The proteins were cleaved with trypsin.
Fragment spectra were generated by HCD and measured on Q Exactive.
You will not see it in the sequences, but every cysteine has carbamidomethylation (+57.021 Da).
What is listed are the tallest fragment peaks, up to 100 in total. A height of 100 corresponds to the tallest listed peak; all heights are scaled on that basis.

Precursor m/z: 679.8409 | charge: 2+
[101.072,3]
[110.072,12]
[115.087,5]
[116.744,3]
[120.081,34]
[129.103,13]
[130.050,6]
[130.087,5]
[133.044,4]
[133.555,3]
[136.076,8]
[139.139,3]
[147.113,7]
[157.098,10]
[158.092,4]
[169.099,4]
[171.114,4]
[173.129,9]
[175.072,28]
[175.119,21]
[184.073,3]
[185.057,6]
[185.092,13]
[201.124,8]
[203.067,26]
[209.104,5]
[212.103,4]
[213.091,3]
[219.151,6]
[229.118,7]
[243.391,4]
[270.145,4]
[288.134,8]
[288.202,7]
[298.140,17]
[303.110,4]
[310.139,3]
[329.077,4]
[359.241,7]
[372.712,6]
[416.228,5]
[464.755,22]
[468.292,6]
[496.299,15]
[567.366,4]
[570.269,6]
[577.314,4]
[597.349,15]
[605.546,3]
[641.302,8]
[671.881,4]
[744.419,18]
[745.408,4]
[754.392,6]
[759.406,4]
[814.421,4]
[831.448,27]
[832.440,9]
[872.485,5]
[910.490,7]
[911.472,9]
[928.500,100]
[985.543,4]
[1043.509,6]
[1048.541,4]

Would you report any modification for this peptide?
No, there is none to report.

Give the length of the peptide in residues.
Residues: 12.

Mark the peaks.
928.500: y_8, 120.081: immonium F, 175.072: a_2, 831.448: y_7, 203.067: b_2, 464.755: y_8²⁺, 175.119: y_1, 744.419: y_6, 298.140: b_3-H2O, 597.349: y_5, 496.299: y_4, 185.092: internal-PS, 110.072: immonium H, 157.098: internal-PS-CO, 173.129: internal-SL-CO, 911.472: y_8-NH3, 641.302: internal-PSFTHA, 201.124: internal-SL, 229.118: internal-LD, 288.202: y_2, 910.490: y_8-H2O, 359.241: y_3, 570.269: internal-PSFTH, 372.712: y_6²⁺, 185.057: b_2-H2O, 209.104: internal-HA, 416.228: y_7²⁺, 814.421: y_7-NH3, 158.092: y_1-NH3

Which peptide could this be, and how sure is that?
- DSLDPSFTHALR (confidence 99%)

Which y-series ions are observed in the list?
y1, y2, y3, y4, y5, y6, y7 and y8.

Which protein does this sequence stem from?
KH domain-containing, RNA-binding, signal transduction-associated protein 3 (KHDRBS3, O75525), residues 14 to 25.